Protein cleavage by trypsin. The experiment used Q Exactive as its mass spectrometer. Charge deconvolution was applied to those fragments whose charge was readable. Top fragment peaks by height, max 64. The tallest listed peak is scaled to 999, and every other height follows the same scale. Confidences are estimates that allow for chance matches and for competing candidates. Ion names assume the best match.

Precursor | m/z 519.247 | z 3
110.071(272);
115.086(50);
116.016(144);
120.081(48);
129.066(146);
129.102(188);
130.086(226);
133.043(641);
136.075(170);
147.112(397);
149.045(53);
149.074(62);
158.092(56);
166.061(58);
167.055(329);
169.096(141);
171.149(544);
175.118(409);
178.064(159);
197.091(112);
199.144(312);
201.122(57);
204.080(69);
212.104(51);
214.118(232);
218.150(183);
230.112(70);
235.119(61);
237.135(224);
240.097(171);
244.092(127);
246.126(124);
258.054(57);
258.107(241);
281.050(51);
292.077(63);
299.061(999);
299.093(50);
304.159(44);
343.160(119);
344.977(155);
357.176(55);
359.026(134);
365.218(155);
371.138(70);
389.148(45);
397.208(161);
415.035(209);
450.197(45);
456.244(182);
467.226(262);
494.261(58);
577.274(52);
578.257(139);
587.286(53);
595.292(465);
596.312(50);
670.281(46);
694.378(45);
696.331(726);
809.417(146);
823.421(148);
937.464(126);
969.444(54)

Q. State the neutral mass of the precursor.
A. It is 1554.719 Da, since (m/z − 1.00728) × 3 gives that value.

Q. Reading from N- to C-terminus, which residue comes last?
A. Arginine, i.e. R.

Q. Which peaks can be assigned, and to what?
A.
m/z 696.33: y5
m/z 133.04: C(cam) immonium
m/z 171.15: a2
m/z 175.12: y1
m/z 199.14: b2
m/z 467.23: y3
m/z 456.24: b4
m/z 136.08: Y immonium
m/z 809.42: y6
m/z 578.26: y4-NH3
m/z 371.14: int EQM-H2O
m/z 158.09: y1-NH3
m/z 357.18: int VEQ
m/z 969.44: y7
m/z 587.29: b5
m/z 577.27: y4-H2O
m/z 450.20: y3-NH3
m/z 389.15: int EQM
m/z 304.16: y2

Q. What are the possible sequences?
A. VVEQMC[+57.0215]ITQYER
Confidence: near certain
Other candidates: none

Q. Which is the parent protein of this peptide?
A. Major prion protein (PRNP, P04156), residues 209 to 220.